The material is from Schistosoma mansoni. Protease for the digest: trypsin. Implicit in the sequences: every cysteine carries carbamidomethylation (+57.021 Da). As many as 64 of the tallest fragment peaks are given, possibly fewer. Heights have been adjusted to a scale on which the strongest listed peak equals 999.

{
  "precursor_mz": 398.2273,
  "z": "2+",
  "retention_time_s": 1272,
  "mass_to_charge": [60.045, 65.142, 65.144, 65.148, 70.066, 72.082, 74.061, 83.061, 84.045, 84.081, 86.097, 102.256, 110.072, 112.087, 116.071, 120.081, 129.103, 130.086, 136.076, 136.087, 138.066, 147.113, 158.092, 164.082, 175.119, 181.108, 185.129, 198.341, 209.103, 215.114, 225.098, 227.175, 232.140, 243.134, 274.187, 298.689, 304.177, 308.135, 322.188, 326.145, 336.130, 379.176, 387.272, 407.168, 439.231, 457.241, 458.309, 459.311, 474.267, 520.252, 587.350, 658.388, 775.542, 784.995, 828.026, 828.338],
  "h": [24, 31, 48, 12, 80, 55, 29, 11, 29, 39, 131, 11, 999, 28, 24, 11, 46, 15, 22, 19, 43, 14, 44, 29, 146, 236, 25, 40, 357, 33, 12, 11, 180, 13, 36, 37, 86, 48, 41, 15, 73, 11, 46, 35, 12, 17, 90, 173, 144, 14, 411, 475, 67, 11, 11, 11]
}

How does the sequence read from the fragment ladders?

The neutral mass calculated from the precursor m/z 398.2273 and charge 2+ is 794.440 Da.

y ladder as read from the C-terminus, with water plus a proton (19.018) as the base:
y1 175.119: +156.101 = R
y2 232.140: +57.021 = G
y4 474.267: +242.127 = a gap that fits E + L/I, or K + N (order open)
y5 587.350: +113.083 = L/I
y6 658.388: +71.038 = A
Remaining mass between the last y ion and MH+: 137.06 = H

The b-ion series, read from the N-terminus, with a start of 1.007 (one proton):
b2 209.103: +208.096 = a gap that fits A + H (order open)
b3 322.188: +113.085 = L/I

These steps get as far as HAL{242.127}GR, leaving the gaps open. Leu and Ile weigh the same, so both are written L.

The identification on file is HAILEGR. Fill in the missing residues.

242.127 Da is LE, whose residues add up to 242.127.
Total: 794.440 Da calculated, 794.440 Da from the precursor.

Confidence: secure, 99%
Assigned peaks: 84.045 immonium E-H2O, 86.097 immonium L/I, 110.072 immonium H, 112.087 immonium R-NH3, 158.092 y1-NH3, 175.119 y1, 181.108 a2, 185.129 int. AI, 209.103 b2, 215.114 y2-NH3, 227.175 int. IL, 232.140 y2, 243.134 int. LE, 304.177 b3-H2O, 322.188 b3, 457.241 y4-NH3, 474.267 y4, 587.350 y5, 658.388 y6